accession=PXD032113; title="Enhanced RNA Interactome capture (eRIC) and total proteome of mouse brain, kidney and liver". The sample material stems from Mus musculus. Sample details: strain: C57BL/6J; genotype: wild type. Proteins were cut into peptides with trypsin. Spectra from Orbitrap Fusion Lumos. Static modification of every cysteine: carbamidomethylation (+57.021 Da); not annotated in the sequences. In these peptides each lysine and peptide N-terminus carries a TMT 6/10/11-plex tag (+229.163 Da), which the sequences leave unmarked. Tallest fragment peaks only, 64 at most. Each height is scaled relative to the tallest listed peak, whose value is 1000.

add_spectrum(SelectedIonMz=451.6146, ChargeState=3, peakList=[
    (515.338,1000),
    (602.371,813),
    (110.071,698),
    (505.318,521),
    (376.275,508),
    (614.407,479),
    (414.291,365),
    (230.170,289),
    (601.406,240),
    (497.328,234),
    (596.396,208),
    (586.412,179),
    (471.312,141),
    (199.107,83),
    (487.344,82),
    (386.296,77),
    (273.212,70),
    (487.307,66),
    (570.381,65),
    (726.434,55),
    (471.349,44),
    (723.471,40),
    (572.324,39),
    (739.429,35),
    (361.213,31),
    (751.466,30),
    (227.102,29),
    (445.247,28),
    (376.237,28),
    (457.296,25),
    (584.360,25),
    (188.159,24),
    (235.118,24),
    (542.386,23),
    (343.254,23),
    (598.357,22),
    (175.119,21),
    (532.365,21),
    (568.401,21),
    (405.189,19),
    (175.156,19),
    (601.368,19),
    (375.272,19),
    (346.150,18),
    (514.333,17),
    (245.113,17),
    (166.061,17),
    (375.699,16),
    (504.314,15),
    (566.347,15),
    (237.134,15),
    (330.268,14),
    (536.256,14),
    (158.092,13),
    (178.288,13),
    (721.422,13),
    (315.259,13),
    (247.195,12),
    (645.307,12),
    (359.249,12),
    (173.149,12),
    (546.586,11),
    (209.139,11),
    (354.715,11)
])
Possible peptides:
1) AITVHPEK	99%
Elemental formula: C56[13C]8H107N13[15N]2O16 | Calculated monoisotopic mass: 1351.8229 Da | Mass error: -0.7 ppm | Intensity explained: 84% | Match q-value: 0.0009 | Protein: Prolow-density lipoprotein receptor-related protein 1 (Lrp1, Q91ZX7) | Taxon: Mus musculus
Assignments:
110.071 Imm-H
199.107 int(PE-CO)
209.139 int(VH-CO)
227.102 int(PE)
230.170 cleaved tag
235.118 int(HP)
237.134 int(VH)
273.212 a1+
359.249 y1-NH3+
361.213 y4-H2O++
376.237 b5++
376.275 y1+
386.296 a2+
414.291 b2+
487.307 y2-H2O+
487.344 a3+
497.328 b3-H2O+
505.318 y2+
515.338 b3+
584.360 y3-H2O+
586.412 a4+
596.396 b4-H2O+
602.371 y3+
614.407 b4+
721.422 y4-H2O+
723.471 a5+
739.429 y4+
751.466 b5+